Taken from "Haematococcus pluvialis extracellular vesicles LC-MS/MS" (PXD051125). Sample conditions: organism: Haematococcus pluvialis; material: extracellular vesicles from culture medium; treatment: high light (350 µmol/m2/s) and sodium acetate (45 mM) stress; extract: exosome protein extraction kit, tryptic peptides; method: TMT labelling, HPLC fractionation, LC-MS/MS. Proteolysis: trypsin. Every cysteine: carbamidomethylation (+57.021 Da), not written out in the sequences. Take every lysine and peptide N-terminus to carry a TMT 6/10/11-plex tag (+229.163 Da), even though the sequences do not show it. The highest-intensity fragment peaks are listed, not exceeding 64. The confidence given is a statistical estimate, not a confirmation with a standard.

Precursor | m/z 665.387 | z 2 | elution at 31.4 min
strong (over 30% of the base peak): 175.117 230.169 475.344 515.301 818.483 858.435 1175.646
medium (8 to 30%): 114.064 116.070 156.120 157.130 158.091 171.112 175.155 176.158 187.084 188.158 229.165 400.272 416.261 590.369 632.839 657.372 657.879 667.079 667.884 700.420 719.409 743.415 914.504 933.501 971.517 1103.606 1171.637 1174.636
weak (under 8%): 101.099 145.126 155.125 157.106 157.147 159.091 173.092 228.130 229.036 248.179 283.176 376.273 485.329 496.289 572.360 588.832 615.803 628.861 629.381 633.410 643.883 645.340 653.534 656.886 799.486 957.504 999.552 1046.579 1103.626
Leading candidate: TLQGAVDGLAR (prob. 99%)
Mods: only the fixed ones
Formula: C54[13C]4H101N16[15N]O18
Bonds covered: 8 of 10
Neutral mass: 1328.759 Da
Peak identities: 175.117 = y1+ +R, 416.261 = y4+ +GLA, 999.552 = y10+, 572.360 = b3+ +TLQ, 629.381 = b4+ +G, 700.420 = b5+ +A, 799.486 = b6+ +V, 914.504 = b7+ +D, 971.517 = b8+ +G, 158.091 = y1-NH3+, 656.886 = parent-NH3++, 230.169 = intact tag